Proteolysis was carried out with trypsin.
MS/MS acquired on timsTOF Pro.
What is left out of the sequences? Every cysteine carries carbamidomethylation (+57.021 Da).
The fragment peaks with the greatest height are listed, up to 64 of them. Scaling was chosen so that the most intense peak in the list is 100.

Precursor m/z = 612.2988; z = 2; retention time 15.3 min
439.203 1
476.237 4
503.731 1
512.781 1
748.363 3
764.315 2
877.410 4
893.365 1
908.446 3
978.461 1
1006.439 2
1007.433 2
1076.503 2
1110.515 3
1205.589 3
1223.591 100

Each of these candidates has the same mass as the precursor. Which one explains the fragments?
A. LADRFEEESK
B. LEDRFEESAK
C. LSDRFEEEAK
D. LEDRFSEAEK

(C)

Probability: 0.99
Marked peaks:
439.203,b7++
476.237,y4
503.731,b8++
748.363,b6
877.410,b7
908.446,y7
978.461,a8
1006.439,b8
1110.515,y9
1223.591,parent